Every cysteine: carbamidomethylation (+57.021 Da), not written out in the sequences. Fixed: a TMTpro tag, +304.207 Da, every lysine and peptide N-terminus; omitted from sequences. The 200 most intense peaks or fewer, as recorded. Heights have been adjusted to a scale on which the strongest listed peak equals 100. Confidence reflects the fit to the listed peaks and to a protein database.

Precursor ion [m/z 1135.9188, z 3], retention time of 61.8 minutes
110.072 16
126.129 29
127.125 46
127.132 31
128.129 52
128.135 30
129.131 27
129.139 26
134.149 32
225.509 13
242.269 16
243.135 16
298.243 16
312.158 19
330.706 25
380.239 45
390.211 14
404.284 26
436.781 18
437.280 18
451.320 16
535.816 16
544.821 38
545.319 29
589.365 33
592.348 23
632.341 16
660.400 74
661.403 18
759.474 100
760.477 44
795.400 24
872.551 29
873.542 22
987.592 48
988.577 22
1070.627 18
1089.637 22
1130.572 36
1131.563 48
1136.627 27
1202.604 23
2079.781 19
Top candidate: VGQAVLDTLEGALSAGDMATAPTHYLEAGSR, probability 90%
Modifications: only the fixed ones; Molecular formula: C140[13C]7H238N38[15N]2O50S; Monoisotopic mass: 3404.7207 Da; Precursor mass error: +4.1 ppm; Backbone bonds with an ion: 10 of 30; Protein match: Tubulin polyglutamylase complex subunit 1 (Tpgs1, Q99MS8); Protein positions: 229-259; Organism: Mus musculus; Stretches of unproven order: G2-Q3, T8-A21, P22-H24, L26-E27, A28-R31
Peaks accounted for: 390.211 -> y_4, 632.341 -> y_6, 795.400 -> y_7, 1130.572 -> y_10, 404.284 -> b_1, 589.365 -> b_3, 660.400 -> b_4, 759.474 -> b_5, 872.551 -> b_6, 987.592 -> b_7, 1070.627 -> b_8-18, 243.135 -> int. LE, 110.072 -> imm H, 126.129 -> reporter, 127.125 -> reporter, 127.132 -> reporter, 128.129 -> reporter, 128.135 -> reporter, 129.131 -> reporter, 129.139 -> reporter, 134.149 -> reporter, 661.403 -> b_4+i, 760.477 -> b_5+i

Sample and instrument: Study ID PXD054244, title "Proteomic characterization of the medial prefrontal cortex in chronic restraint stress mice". The sample material stems from Mus musculus. Experimental condition: material: medial prefrontal cortex. Proteins were cut into peptides with trypsin. These spectra were measured on Orbitrap Fusion Lumos.